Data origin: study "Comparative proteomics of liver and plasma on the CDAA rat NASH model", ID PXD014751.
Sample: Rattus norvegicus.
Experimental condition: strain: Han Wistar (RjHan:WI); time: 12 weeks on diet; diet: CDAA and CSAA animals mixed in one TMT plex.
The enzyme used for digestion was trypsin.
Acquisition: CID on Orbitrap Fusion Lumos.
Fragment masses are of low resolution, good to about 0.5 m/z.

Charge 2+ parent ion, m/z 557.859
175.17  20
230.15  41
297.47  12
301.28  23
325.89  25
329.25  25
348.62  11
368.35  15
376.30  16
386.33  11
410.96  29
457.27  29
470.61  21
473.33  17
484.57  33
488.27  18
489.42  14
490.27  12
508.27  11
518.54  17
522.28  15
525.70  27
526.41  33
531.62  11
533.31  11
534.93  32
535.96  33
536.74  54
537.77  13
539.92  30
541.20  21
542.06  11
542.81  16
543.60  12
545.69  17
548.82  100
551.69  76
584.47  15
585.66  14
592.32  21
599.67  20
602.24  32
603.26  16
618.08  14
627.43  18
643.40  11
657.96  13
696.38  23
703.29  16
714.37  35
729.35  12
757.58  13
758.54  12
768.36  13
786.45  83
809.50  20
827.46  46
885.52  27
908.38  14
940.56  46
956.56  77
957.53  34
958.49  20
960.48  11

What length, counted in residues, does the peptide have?
Residues: 9.

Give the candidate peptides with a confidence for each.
{"[TMT6plex]-VGAVASLIR": 0.99}

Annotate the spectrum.
175.17: y1
301.28: a1
329.25: b1
386.33: b2
457.27: b3
488.27: y4
548.82: prec-H2O²⁺
627.43: b5
696.38: b6-H2O
714.37: b6
729.35: y7
786.45: y8
809.50: b7-H2O
827.46: b7
940.56: b8